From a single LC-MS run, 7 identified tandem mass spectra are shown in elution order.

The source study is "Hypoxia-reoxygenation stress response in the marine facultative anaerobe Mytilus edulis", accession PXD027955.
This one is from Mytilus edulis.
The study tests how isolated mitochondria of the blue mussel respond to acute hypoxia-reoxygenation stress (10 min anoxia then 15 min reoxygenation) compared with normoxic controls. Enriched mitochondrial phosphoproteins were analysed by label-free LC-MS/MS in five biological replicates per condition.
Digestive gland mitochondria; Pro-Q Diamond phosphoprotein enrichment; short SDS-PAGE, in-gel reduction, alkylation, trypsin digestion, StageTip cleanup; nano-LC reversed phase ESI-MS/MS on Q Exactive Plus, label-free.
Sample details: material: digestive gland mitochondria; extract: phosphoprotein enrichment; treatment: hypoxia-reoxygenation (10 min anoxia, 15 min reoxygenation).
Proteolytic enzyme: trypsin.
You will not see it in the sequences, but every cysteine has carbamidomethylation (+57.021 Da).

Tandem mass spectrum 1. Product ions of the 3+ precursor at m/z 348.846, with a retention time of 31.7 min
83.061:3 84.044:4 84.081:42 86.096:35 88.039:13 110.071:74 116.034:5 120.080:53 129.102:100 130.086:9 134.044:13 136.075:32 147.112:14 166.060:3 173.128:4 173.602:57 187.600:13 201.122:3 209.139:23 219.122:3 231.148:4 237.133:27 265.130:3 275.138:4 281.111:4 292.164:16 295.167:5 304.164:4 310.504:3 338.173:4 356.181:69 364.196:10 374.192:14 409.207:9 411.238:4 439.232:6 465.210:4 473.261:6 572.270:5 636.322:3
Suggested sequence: HVHVYKFD, secure, 99%
Modifications: none
Matched intensity: 61%
Observed mass: 1043.516 Da
Residues the ladder does not order: H1-V2
Assignments:
y1 134.044
y2 281.111
y3 409.207
y4 572.270
b2 237.133
b3 374.192
b3++ 187.600
b4 473.261
b5 636.322
y1-H2O 116.034
b2-H2O 219.122
b3-H2O 356.181
a2 209.139
internal YK 292.164
internal YKF 439.232
immonium K-NH3 84.081
immonium D 88.039
immonium H 110.071
immonium F 120.080
immonium Y 136.075

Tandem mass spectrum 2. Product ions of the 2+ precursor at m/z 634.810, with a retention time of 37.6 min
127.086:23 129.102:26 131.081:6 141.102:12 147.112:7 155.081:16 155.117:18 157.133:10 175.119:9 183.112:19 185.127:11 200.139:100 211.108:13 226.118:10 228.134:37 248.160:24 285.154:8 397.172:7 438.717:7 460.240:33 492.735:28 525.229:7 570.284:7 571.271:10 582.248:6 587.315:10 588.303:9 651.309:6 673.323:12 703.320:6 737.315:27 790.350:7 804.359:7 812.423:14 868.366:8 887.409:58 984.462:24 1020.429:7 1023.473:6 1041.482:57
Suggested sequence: NIGPPSDQPDTK, secure, 99%
Modifications: none
Matched intensity: 73%
Observed mass: 1267.605 Da
Residues the ladder does not order: N1-I2, P9-D10
Assignments:
y1 147.112
y2 248.160
y4 460.240
y5 588.303
y6 703.320
y7 790.350
y8 887.409
y9 984.462
y9++ 492.735
y10 1041.482
b2 228.134
b3 285.154
y1-H2O 129.102
y5-H2O 570.284
y5-NH3 571.271
y10-H2O 1023.473
b2-NH3 211.108
a2 200.139
internal GP-CO 127.086
internal GP 155.081
internal QP 226.118
internal PPSD 397.172
internal PPSDQ 525.229

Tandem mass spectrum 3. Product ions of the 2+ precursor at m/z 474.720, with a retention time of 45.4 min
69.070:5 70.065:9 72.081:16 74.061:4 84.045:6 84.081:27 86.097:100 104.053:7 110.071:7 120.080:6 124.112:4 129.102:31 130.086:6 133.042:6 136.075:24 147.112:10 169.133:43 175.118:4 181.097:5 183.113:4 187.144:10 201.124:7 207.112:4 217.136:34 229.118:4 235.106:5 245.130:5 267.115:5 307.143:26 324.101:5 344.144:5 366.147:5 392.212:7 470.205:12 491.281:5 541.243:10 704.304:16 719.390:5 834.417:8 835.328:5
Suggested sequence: IMYAYCK, secure, 99%
Modifications: only the fixed ones
Matched intensity: 67%
Observed mass: 947.425 Da
Residues the ladder does not order: I1-M2
Assignments:
y1 147.112
y2 307.143
y3 470.205
y4 541.243
y5 704.304
b2 245.130
y1-H2O 129.102
y1-NH3 130.086
y5-NH3++ 344.144
a2 217.136
internal YA-CO 207.112
internal YA 235.106
internal YC 324.101
internal MYA 366.147
immonium K-NH3 84.081
immonium L/I 86.097
immonium M 104.053
immonium C(cam) 133.042
immonium Y 136.075

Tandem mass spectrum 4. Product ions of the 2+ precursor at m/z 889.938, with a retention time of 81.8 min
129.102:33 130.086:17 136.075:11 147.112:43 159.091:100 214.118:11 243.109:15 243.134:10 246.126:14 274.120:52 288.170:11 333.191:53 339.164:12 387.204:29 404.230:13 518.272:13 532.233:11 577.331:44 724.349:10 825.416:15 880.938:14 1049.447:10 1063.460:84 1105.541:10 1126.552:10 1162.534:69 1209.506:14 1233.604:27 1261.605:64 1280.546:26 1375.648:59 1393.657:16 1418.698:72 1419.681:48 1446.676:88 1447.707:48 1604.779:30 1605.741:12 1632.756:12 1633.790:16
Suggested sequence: EINYREEEVVNAWK, secure, 99%
Modifications: none
Matched intensity: 63%
Observed mass: 1777.861 Da
Residues the ladder does not order: N3-E8
Assignments:
y1 147.112
y2 333.191
y3 404.230
y4 518.272
y13++ 825.416
b2 243.134
b8 1063.460
b8++ 532.233
b9 1162.534
b10 1261.605
b11 1375.648
b12 1446.676
b13 1632.756
y1-H2O 129.102
y1-NH3 130.086
y3-NH3 387.204
b3-H2O 339.164
a10 1233.604
precursor-H2O++ 880.938
internal VN 214.118
immonium Y 136.075
immonium W 159.091

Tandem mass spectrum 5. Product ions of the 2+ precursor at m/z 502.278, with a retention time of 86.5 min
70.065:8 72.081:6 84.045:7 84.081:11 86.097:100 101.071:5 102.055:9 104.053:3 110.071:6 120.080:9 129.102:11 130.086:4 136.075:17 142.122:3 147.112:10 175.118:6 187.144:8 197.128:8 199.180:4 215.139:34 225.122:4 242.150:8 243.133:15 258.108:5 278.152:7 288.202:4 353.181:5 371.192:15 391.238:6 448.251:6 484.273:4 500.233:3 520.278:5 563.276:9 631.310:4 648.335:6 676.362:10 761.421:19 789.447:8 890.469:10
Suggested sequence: LELQEIMK, secure, 99%
Modifications: none
Matched intensity: 74%
Observed mass: 1002.541 Da
Residues the ladder does not order: none
Assignments:
y1 147.112
y2 278.152
y3 391.238
y4 520.278
y5 648.335
y6 761.421
y7 890.469
b2 243.133
b4 484.273
y1-H2O 129.102
y1-NH3 130.086
y5-NH3 631.310
b2-H2O 225.122
a2 215.139
internal LQ 242.150
internal QE 258.108
internal ELQ-H2O 353.181
internal ELQ 371.192
internal ELQE 500.233
immonium E-H2O 84.045
immonium K-NH3 84.081
immonium L/I 86.097
immonium Q 101.071
immonium E 102.055
immonium M 104.053

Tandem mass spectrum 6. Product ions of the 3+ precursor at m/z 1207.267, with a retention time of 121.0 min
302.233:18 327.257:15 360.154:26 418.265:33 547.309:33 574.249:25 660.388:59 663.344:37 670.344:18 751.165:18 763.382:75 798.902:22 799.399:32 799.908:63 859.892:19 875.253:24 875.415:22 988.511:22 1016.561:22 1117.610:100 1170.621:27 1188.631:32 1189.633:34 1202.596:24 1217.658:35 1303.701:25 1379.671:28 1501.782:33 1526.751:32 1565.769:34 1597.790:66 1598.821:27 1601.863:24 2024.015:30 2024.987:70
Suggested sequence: GPVNTDKYLSIHAEAPDFVDM[+15.9949]SVTQEVLETGIK, probable, 90%
Modifications: oxidation on M21
Matched intensity: 57%
Observed mass: 3618.779 Da
Residues the ladder does not order: G1-Y8, S10-I11, A13-E14, P16-V19, D20-M21, S22-V23, Q25-V27, T30-K33
Assignments:
y4 418.265
y5 547.309
y6 660.388
y9 1016.561
y10 1117.610
y12 1303.701
y14 1565.769
y18 2024.015
b8 875.415
b9 988.511
b11 1188.631
b12++ 663.344
b14++ 763.382
b15++ 798.902
b11-H2O 1170.621
internal PDF 360.154
internal PDFVD 574.249
b15++ 13C 799.399
b11 13C 1189.633

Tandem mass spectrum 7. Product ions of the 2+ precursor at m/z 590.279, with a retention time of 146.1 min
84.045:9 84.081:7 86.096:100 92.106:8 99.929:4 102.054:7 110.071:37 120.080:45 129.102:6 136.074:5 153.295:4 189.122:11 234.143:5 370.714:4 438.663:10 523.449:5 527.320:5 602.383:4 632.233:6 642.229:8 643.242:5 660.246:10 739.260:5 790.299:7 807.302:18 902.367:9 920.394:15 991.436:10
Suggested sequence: EDFMHFLAIG, probable, 90%
Modifications: none
Matched intensity: 73%
Observed mass: 1178.543 Da
Residues the ladder does not order: E1-H5, I9-G10
Assignments:
y2 189.122
b5 660.246
b6 807.302
b7 920.394
b8 991.436
b5-H2O 642.229
a1 102.054
immonium E-H2O 84.045
immonium L/I 86.096
immonium H 110.071
immonium F 120.080